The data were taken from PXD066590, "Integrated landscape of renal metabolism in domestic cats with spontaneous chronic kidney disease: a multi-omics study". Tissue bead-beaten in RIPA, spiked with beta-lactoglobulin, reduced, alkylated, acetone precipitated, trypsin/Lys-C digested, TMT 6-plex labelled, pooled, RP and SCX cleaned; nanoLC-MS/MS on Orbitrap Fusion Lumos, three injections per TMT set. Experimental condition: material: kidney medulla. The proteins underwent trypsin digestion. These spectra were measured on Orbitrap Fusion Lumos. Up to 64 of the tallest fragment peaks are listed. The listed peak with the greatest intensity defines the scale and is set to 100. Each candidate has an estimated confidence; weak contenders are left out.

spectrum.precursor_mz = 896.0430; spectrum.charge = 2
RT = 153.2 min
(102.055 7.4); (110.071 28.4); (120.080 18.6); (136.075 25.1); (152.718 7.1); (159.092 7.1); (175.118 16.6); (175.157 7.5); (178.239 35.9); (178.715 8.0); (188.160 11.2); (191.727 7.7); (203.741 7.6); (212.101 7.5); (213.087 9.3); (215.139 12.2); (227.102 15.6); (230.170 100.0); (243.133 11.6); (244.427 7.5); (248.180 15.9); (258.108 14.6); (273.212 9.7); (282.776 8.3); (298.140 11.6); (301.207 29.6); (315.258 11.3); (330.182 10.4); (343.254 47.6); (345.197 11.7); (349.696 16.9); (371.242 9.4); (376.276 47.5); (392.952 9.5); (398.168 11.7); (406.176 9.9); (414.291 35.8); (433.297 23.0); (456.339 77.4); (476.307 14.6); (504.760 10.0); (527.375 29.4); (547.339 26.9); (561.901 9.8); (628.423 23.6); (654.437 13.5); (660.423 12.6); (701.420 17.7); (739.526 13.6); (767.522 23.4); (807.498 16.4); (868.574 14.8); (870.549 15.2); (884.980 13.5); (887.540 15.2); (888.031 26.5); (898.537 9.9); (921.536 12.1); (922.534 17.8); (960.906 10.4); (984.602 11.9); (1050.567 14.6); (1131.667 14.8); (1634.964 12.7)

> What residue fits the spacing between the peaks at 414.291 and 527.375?
With a residue mass of 113.084, leucine or isoleucine (L/I) matches the gap of 113.084.

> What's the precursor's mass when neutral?
1790.071 Da, obtained as 2 × (m/z − 1.00728).

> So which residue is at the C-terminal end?
Lysine, i.e. K.

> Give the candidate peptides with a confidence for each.
[TMT6plex]-ALLTLENFINGK[TMT6plex] (confident, 99%)

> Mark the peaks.
imm. E at 102.055 | imm. F at 120.080 | tag ion at 230.170 | a1 at 273.212 | b1 at 301.207 | y1 at 376.276 | b2 at 414.291 | y2 at 433.297 | b3 at 527.375 | y3 at 547.339 | b4 at 628.423 | y4 at 660.423 | y5 at 807.498 | b6 at 870.549 | y6 at 921.536 | b8 at 1131.667

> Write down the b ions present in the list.
b1, b2, b3, b4, b6 and b8.

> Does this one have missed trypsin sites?
None.

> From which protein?
Aldehyde dehydrogenase domain-containing protein (ALDH8A1, A0ABI7X8L8), residues 37 to 48.

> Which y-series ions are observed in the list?
y1, y2, y3, y4, y5 and y6.